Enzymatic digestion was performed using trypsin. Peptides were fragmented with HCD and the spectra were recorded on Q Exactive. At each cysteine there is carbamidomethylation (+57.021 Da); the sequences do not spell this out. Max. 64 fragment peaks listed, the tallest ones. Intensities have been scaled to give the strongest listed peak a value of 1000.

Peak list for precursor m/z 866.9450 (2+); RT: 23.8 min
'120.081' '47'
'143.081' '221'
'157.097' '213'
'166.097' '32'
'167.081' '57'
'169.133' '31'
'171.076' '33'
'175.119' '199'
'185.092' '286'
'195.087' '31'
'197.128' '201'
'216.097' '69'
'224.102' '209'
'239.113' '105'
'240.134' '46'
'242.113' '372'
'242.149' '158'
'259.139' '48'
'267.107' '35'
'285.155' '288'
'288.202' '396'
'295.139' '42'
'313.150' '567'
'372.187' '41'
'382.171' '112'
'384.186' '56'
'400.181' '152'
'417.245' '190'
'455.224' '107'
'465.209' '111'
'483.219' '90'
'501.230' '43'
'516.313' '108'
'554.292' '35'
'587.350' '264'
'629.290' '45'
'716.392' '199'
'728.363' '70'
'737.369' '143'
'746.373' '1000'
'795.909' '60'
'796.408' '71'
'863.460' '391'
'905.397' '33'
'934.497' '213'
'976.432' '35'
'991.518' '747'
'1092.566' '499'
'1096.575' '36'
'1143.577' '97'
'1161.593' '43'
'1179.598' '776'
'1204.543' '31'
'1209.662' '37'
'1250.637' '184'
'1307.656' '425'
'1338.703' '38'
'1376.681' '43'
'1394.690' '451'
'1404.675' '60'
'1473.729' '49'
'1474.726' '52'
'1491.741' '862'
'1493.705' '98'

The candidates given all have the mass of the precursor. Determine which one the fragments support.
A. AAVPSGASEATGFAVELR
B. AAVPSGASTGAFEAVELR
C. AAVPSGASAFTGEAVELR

Option B. Matching b and y ions: 16 for A, 20 for B and 17 for C.

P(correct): 0.99
Fragment ions:
Imm-F 120.08
b2 143.08
int(PS-CO) 157.10
int(PS-H2O) 167.08
int(VP-CO) 169.13
y1 175.12
int(PS) 185.09
int(VP) 197.13
int(SGA) 216.10
int(PSG-H2O) 224.10
int(PSG) 242.11
b3 242.15
y2 288.20
int(PSGA) 313.15
int(PSGAS) 400.18
y3 417.25
int(PSGAST) 501.23
y4 516.31
b7 554.29
y5 587.35
y6 716.39
y15-H2O^2 737.37
y15^2 746.37
y16^2 795.91
y16^2 13C 796.41
y7 863.46
y8 934.50
y9 991.52
y10 1092.57
y11-H2O 1161.59
y11 1179.60
y12 1250.64
y13 1307.66
y14-H2O 1376.68
y14 1394.69
y15-H2O 1473.73
y15-NH3 1474.73
y15 1491.74